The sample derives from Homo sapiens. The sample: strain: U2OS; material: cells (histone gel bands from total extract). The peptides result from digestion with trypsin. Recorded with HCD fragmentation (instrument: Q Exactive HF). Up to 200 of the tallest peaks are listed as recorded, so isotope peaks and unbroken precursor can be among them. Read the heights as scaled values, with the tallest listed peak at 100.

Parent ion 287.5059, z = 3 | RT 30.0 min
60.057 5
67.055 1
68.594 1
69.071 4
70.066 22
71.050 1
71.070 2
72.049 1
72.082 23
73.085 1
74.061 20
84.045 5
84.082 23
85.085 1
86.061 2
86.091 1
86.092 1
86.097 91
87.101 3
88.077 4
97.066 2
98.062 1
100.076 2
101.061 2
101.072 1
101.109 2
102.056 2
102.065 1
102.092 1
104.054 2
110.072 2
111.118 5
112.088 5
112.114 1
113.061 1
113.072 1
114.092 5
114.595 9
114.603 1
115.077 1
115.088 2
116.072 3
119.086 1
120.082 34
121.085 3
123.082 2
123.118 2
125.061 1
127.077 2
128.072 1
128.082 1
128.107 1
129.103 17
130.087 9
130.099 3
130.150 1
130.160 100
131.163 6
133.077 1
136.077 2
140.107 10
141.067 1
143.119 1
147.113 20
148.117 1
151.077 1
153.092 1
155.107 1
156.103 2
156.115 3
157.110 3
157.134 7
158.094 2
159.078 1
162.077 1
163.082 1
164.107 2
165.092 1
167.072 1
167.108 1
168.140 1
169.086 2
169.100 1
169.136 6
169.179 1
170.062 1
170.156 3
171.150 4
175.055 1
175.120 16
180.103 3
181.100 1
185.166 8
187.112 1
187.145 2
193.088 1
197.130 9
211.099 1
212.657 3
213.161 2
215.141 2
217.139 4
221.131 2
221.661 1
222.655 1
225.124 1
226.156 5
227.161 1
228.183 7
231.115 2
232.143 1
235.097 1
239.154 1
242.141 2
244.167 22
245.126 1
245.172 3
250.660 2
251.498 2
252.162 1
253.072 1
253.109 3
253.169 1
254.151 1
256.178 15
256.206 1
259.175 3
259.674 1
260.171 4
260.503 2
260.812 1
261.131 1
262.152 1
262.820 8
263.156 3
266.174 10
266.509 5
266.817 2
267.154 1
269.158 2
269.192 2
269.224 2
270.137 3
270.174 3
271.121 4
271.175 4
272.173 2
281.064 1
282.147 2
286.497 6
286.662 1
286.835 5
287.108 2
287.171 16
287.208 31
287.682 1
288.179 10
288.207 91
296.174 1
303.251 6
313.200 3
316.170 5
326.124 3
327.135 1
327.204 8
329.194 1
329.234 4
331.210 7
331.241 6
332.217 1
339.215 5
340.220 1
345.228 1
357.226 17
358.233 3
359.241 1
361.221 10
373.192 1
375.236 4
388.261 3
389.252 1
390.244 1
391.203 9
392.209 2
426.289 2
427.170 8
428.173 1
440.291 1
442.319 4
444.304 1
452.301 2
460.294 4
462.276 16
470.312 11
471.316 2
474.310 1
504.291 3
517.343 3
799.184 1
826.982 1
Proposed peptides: {"RVTIM(+15.99)PK": "high"}
Chemical formula: C37H69N11O10S | Theoretical neutral mass: 859.4950 Da | Precursor error: +1.1 ppm | Cleavages seen: 5 of 6 | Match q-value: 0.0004
Annotation:
86.097 immonium L/I
120.082 b(2)-NH3++
84.082 immonium K-NH3
72.082 immonium V
70.066 immonium P
244.167 y(2)
74.061 y(1)++
147.113 y(1)
357.226 b(3)
129.103 y(1)-H2O
256.178 b(2)
470.312 b(4)
266.174 precursor-CH4SO+++
391.203 y(3)
130.087 y(1)-NH3
327.204 y(3)-CH4SO
228.183 a(2)
339.215 b(3)-H2O
226.156 y(2)-H2O
266.509 precursor-CH4SO+++ M+1
112.088 immonium R-NH3
329.234 a(3)
87.101 immonium L/I M+1
245.172 y(2) M+1
504.291 y(4)
104.054 immonium M
471.316 b(4) M+1
101.109 immonium K
452.301 b(4)-H2O
392.209 y(3) M+1
71.070 immonium P M+1
85.085 immonium K-NH3 M+1
440.291 y(4)-CH4SO
239.154 b(2)-NH3
340.220 b(3)-H2O M+1
148.117 y(1) M+1
373.192 y(3)-H2O
227.161 y(2)-H2O M+1
73.085 immonium V M+1